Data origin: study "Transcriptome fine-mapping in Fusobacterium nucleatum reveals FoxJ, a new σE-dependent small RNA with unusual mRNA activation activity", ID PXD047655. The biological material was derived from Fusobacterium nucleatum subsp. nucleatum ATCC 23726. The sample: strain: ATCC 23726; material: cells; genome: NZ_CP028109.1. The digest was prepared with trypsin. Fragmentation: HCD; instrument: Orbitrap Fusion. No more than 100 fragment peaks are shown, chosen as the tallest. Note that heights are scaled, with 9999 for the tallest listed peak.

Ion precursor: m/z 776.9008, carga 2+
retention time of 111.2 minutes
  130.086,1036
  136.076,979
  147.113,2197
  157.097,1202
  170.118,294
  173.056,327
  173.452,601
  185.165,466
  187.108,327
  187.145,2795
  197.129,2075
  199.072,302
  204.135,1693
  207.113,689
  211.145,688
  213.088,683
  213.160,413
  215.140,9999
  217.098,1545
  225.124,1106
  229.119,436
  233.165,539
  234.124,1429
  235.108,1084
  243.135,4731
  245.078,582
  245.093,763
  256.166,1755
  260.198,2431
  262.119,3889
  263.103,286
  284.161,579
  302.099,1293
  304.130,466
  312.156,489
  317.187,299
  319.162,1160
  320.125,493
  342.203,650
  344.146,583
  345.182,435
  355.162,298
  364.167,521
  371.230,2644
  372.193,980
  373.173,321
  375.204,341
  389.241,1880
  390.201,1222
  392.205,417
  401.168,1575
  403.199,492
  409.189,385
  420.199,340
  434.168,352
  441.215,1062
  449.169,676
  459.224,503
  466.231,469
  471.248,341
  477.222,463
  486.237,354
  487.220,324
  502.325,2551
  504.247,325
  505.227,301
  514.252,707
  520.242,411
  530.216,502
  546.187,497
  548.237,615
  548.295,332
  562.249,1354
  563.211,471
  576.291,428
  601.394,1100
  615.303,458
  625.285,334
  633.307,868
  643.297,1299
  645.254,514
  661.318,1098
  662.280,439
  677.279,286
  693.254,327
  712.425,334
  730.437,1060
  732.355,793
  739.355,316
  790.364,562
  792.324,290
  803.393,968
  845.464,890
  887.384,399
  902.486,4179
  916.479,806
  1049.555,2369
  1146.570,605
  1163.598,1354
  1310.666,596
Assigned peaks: 147.113 -> y1 +K | 260.198 -> y2 +I | 389.241 -> y3 +E | 502.325 -> y4 +I | 601.394 -> y5 +V | 730.437 -> y6 +E | 845.464 -> y7 +D | 902.486 -> y8 +G | 1049.555 -> y9 +F | 1163.598 -> y10 +N | 1310.666 -> y11 +F | 243.135 -> b2 +EL | 390.201 -> b3 +F | 504.247 -> b4 +N | 130.086 -> y1-NH3 | 371.230 -> y3-H2O | 712.425 -> y6-H2O | 1146.570 -> y10-NH3 | 225.124 -> b2-H2O | 372.193 -> b3-H2O | 486.237 -> b4-H2O | 487.220 -> b4-NH3 | 633.307 -> b5-H2O | 215.140 -> a2 | 173.056 -> internal GD | 185.165 -> internal VI-CO | 213.160 -> internal VI | 229.119 -> internal EV | 234.124 -> internal FN-CO | 245.078 -> internal DE | 262.119 -> internal FN | 302.099 -> internal GDE | 320.125 -> internal FGD | 342.203 -> internal EVI | 344.146 -> internal DEV | 375.204 -> internal LFN | 401.168 -> internal GDEV | 409.189 -> internal FNF | 434.168 -> internal NFGD | 449.169 -> internal FGDE | 471.248 -> internal EVIE
Top hit: ELFNFGDEVIEIK
P(correct): 50%
Close rivals: EIFNFGDEVIEIK (prob. 50%)
Leucine and isoleucine cannot be told apart here.